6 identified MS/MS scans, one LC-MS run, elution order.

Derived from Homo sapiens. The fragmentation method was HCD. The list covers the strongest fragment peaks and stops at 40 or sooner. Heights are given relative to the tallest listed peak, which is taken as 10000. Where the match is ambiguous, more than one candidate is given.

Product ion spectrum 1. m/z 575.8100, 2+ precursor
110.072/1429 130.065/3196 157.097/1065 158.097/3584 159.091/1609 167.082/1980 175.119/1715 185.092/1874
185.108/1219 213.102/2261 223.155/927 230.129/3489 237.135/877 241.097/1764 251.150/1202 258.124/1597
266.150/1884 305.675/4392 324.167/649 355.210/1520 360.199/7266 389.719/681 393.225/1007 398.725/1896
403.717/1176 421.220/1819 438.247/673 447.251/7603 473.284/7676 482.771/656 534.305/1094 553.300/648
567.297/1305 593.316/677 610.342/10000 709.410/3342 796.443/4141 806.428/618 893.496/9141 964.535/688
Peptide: WAPSVHIGQR
Estimated confidence: almost certain
Formula: C52H79N17O13
Explained intensity: 83%
Cleavages seen: 8 of 9
Precursor neutral mass: 1149.605 Da
Labelled peaks: {"110.072": "H immonium", "157.097": "int(PS-CO)", "159.091": "W immonium", "167.082": "int(PS-H2O)", "175.119": "y1+", "185.092": "int(PS)", "223.155": "int(HI-CO)", "230.129": "a2+", "237.135": "int(VH)", "251.150": "int(HI)", "258.124": "b2+", "305.675": "y5++", "324.167": "int(SVH)", "355.210": "y6++", "360.199": "y3+", "389.719": "y7-H2O++", "398.725": "y7++", "421.220": "int(PSVH)", "438.247": "y8-H2O++", "447.251": "y8++", "473.284": "y4+", "482.771": "y9++", "534.305": "int(PSVHI)", "567.297": "p-NH3++", "593.316": "y5-NH3+", "610.342": "y5+", "709.410": "y6+", "796.443": "y7+", "893.496": "y8+", "964.535": "y9+"}

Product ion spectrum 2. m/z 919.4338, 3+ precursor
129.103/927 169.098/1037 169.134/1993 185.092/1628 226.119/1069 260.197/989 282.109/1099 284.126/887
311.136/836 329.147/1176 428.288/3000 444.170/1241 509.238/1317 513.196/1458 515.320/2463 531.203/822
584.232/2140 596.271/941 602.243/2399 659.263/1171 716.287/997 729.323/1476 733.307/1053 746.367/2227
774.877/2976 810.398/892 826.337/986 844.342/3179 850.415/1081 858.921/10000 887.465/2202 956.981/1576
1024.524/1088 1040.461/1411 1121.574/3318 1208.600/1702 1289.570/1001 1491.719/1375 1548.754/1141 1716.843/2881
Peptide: DPSGSSAGGQPVPAGPGESPHGWESPALK
Estimated confidence: highly likely
Formula: C119H178N34O42
Explained intensity: 90%
Cleavages seen: 17 of 28
Precursor neutral mass: 2755.280 Da
Labelled peaks: {"129.103": "y1-H2O+", "169.098": "int(PA)", "185.092": "a2+", "226.119": "int(QP)", "260.197": "y2+", "282.109": "b3-H2O+", "284.126": "int(PGE)", "329.147": "int(PSGS)", "428.288": "y4+", "444.170": "b5+", "509.238": "int(PAGPGE)", "513.196": "b6-H2O+", "515.320": "y5+", "531.203": "b6+", "584.232": "b7-H2O+", "602.243": "b7+", "659.263": "b8+", "716.287": "b9+", "746.367": "y14++", "774.877": "y15++", "810.398": "y16++", "826.337": "b10-H2O+", "844.342": "b10+", "850.415": "y17-NH3++", "858.921": "y17++", "887.465": "y8+", "956.981": "y19++", "1024.524": "y9+", "1040.461": "b12+", "1121.574": "y10+", "1208.600": "y11+", "1491.719": "y14+", "1548.754": "y15+", "1716.843": "y17+"}

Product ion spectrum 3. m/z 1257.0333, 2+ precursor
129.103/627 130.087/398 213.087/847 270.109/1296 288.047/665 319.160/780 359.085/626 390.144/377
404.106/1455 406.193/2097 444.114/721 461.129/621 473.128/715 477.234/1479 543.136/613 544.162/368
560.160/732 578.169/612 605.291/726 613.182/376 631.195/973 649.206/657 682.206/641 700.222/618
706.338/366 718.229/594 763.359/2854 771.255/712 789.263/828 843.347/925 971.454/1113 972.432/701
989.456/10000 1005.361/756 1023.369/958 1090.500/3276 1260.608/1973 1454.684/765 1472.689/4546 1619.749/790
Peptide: (ac)-SC(cam)AGAC(cam)GTSFPDGLTPEGTQASGDK
Estimated confidence: highly likely
Formula: C101H157N29O42S2
Explained intensity: 77%
Cleavages seen: 12 of 24
Precursor neutral mass: 2512.052 Da
Labelled peaks: {"129.103": "y1-H2O+", "130.087": "y1-NH3+", "213.087": "int(PD)", "270.109": "int(PDG)", "319.160": "y3+", "390.144": "int(AC(cam)GT)", "406.193": "y4+", "477.234": "y5+", "605.291": "y6+", "631.195": "b6-H2O+", "649.206": "b6+", "706.338": "y7+", "763.359": "y8+", "789.263": "b8-H2O+", "971.454": "y10-H2O+", "972.432": "y10-NH3+", "989.456": "y10+", "1023.369": "b10-H2O+", "1090.500": "y11+", "1260.608": "y13+", "1454.684": "y15-H2O+", "1472.689": "y15+", "1619.749": "y16+"}

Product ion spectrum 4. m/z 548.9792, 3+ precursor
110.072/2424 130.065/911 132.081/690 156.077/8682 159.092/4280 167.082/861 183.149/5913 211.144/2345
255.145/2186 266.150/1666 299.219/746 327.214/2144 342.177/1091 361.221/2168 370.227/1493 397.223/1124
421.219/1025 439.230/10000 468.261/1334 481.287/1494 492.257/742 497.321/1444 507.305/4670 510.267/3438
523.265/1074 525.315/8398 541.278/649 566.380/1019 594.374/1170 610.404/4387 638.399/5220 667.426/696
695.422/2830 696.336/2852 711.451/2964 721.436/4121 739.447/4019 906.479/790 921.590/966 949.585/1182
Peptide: RGLPTITPLWAPSVH
Estimated confidence: almost certain
Formula: C77H121N21O19
Explained intensity: 85%
Cleavages seen: 10 of 14
Precursor neutral mass: 1643.916 Da
Labelled peaks: {"110.072": "H immonium", "156.077": "y1+", "159.092": "W immonium", "183.149": "int(LP-CO)", "211.144": "int(LP)", "255.145": "y2+", "299.219": "a3+", "327.214": "b3+", "342.177": "y3+", "361.221": "b7-H2O++", "370.227": "b7++", "397.223": "int(PLW)", "421.219": "y4-H2O+", "439.230": "y4+", "468.261": "int(PLWA)", "492.257": "y5-H2O+", "497.321": "a5+", "507.305": "b5-H2O+", "510.267": "y5+", "525.315": "b5+", "610.404": "a6+", "638.399": "b6+", "711.451": "a7+", "721.436": "b7-H2O+", "739.447": "b7+", "906.479": "y8+", "921.590": "a9+", "949.585": "b9+"}

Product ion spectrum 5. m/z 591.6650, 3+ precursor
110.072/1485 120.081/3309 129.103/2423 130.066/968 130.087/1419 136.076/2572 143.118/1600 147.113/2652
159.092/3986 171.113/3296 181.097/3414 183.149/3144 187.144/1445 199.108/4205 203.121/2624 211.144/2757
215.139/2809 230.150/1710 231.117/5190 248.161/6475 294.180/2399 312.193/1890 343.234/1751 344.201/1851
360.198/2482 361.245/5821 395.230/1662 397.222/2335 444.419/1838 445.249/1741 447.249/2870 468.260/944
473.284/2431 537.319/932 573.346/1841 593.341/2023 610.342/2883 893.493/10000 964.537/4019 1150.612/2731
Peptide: PTITPLWAPSVHIGQR
Estimated confidence: almost certain
Formula: C82H129N23O21
Explained intensity: 56%
Cleavages seen: 8 of 15
Precursor neutral mass: 1771.973 Da
Labelled peaks: {"110.072": "H immonium", "159.092": "W immonium", "171.113": "a2+", "181.097": "b2-H2O+", "183.149": "int(PL-CO)", "187.144": "int(TI-CO)", "199.108": "b2+", "211.144": "int(PL)", "215.139": "int(TI)", "294.180": "b3-H2O+", "312.193": "b3+", "360.198": "y3+", "395.230": "b4-H2O+", "397.222": "int(PLW)", "447.249": "y8++", "468.260": "int(PLWA)", "473.284": "y4+", "610.342": "y5+", "893.493": "y8+", "964.537": "y9+", "1150.612": "y10+"}

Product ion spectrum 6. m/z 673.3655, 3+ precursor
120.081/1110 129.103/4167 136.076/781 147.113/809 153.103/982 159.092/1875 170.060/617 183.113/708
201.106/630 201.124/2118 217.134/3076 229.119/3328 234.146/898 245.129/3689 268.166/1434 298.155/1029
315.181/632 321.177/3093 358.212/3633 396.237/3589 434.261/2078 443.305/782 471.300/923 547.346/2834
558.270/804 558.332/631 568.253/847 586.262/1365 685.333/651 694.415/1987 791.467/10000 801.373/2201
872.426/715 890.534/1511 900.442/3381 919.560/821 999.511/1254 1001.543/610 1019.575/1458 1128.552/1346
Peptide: KWPMGGSGVVEVPFLLSSK
Estimated confidence: almost certain
Formula: C94H148N22O25S
Explained intensity: 85%
Cleavages seen: 12 of 18
Precursor neutral mass: 2017.075 Da
Labelled peaks: {"120.081": "F immonium", "129.103": "y1-H2O+", "147.113": "y1+", "159.092": "W immonium", "183.113": "int(LS-H2O)", "201.124": "int(LS)", "217.134": "int(PF-CO)", "229.119": "int(VE)", "234.146": "y2+", "245.129": "int(PF)", "298.155": "b2-NH3+", "315.181": "b2+", "321.177": "y3+", "358.212": "int(PFL)", "396.237": "y7++", "434.261": "y4+", "471.300": "int(PFLL)", "547.346": "y5+", "558.332": "int(PFLLS)", "694.415": "y6+", "791.467": "y7+", "801.373": "b8+", "890.534": "y8+", "900.442": "b9+", "999.511": "b10+", "1019.575": "y9+", "1128.552": "b11+"}